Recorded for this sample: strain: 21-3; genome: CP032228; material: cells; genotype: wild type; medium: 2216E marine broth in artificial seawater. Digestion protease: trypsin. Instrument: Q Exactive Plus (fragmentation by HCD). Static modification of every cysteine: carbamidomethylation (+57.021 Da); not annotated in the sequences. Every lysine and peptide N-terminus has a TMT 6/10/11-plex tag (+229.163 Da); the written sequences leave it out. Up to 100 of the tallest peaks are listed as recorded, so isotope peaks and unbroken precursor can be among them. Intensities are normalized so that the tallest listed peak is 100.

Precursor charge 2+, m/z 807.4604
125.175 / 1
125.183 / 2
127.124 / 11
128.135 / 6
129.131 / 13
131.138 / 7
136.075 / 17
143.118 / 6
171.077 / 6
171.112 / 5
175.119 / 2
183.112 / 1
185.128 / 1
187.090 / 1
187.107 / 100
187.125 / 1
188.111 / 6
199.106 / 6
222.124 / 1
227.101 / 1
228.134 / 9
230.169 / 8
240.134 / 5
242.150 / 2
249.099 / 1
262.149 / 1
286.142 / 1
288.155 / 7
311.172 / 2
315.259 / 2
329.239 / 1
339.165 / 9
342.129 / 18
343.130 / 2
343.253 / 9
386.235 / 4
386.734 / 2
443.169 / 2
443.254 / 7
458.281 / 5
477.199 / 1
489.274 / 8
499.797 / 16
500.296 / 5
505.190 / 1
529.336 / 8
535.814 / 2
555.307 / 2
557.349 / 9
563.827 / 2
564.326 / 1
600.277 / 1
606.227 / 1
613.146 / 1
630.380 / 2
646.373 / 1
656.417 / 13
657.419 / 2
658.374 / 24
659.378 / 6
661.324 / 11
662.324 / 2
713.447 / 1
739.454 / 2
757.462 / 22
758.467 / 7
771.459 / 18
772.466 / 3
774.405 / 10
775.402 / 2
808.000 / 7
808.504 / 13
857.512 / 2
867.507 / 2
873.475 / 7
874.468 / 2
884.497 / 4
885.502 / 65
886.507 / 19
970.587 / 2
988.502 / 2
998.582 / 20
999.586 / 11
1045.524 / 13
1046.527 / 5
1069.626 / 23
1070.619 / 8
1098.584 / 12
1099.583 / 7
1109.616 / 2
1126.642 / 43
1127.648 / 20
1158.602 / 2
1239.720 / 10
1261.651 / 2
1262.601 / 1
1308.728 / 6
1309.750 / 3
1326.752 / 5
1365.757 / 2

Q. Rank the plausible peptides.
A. IWELNLAGISTPA (0.99)

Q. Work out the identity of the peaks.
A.
ion	m/z
y2	187.107
b5	885.502
b8	1126.642
b3	658.374
b7	1069.626
b6	998.582
b8 13C	1127.648
b5 13C	886.507
b4	771.459
reporter	129.131
reporter	127.124
b6 13C	999.586
b9	1239.720
b1	343.253
int(LN)	228.134
tag ion	230.169
b2	529.336
y3	288.155
reporter	131.138
b3 13C	659.378
int(GI-CO)	143.118
y2 13C	188.111
int(TP)	199.106
reporter	128.135
b10	1326.752
int(GI)	171.112
b4 13C	772.466
a1	315.259
int(LAG)	242.150
a3	630.380
a6	970.587
a5	857.512
b8-NH3	1109.616
int(STP)	286.142
int(LA)	185.128

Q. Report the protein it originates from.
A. Pyrrolo-quinoline quinone (D0Y83_08140, A0A5P6NB30), residues 364 to 376 (shared; other genes: 1).

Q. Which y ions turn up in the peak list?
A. y2 and y3.